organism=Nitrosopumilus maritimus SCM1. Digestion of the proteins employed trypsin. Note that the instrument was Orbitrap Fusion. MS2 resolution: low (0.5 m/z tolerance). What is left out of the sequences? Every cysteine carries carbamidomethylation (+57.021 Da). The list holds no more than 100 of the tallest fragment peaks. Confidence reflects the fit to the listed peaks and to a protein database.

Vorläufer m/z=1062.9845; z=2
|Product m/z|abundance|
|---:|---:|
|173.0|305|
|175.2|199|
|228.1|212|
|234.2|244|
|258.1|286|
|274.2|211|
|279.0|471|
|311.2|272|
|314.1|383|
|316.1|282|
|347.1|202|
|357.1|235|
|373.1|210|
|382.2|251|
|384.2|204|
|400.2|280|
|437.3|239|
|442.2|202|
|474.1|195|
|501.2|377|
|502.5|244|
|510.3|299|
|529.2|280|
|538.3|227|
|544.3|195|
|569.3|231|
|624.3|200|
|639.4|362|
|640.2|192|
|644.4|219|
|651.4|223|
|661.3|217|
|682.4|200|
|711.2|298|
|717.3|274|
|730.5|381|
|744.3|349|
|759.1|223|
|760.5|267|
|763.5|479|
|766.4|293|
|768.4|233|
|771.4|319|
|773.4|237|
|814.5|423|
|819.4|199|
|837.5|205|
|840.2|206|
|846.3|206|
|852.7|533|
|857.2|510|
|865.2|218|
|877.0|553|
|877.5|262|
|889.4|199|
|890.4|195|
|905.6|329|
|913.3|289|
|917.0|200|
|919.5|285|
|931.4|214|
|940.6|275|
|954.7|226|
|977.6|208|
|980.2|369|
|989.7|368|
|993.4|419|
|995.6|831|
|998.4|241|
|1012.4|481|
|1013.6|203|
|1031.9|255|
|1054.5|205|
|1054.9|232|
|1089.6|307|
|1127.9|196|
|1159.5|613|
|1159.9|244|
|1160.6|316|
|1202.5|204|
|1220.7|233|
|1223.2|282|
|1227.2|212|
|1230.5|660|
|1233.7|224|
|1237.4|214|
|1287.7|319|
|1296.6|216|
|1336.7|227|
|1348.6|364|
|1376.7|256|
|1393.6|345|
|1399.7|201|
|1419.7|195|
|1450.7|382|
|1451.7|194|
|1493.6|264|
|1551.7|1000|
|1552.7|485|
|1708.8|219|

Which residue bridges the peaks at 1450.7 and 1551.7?
Observed difference: 101.0. Matching residue: threonine (T). Residue mass: 101.0.

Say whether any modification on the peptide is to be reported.
No modification to report.

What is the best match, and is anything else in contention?
GSTATGVTGYAFVFDACADSK (prob. 99%)

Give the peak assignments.
y2+ 234.2, y6+ 651.4, y7+ 766.4, y8+ 913.3, y9+ 1012.4, y10+ 1159.5, y11+ 1230.5, y12+ 1393.6, y13+ 1450.7, y14+ 1551.7, y18++ 940.6, b3-H2O+ 228.1, b5-H2O+ 400.2, b10-H2O+ 877.5, y13+ iso1 1451.7, y14+ iso1 1552.7